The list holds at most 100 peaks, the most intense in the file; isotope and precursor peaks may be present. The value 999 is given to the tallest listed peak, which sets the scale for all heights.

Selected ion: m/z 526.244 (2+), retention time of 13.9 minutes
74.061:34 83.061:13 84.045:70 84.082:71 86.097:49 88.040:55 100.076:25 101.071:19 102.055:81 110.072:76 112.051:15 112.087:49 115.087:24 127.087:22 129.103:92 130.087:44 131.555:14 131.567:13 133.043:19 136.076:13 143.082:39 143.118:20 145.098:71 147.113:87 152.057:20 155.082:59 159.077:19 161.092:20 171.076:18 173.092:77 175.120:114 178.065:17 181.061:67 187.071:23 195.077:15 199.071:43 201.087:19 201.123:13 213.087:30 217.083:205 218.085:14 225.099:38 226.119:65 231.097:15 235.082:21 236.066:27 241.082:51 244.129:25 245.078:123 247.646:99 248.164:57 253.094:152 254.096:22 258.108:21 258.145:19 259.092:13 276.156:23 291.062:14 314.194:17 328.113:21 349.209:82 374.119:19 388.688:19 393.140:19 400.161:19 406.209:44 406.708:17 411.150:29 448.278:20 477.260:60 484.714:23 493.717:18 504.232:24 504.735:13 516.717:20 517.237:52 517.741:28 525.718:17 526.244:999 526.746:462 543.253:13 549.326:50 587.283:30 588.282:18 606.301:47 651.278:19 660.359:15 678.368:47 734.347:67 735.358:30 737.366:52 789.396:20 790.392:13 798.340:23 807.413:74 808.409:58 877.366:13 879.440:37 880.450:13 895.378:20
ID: DEEETVTTK, 99%
Chemical formula: C42H70N10O21; Explained intensity: 55%; Bonds covered: 7 of 8; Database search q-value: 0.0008; Protein match: Clathrin interactor 1 (CLINT1, Q14677); Residues: 252-260; Taxon: Homo sapiens; Neutral mass: 1050.473 Da
Assignments: precursor^2 (526.244) | precursor^2+i (526.746) | a2 (217.083) | b2 (245.078) | y1-H2O (129.103) | y1 (147.113) | y3 (349.209) | immonium E (102.055) | y7 (807.413) | immonium K-NH3 (84.082) | immonium E-H2O (84.045) | y7+i (808.409) | y2 (248.164) | a1 (88.040) | precursor-H2O^2 (517.237) | y5 (549.326) | y6 (678.368) | y1-NH3 (130.087) | immonium T (74.061) | precursor-H2O^2+i (517.741) | y7-H2O (789.396) | y4 (448.278) | b3 (374.119) | y6-H2O (660.359) | a2+i (218.085) | y7-H2O+i (790.392)

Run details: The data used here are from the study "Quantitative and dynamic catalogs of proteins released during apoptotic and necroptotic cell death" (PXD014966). Sampled organism(s): Homo sapiens. Proteins were digested with trypsin. How were the ions fragmented? By HCD.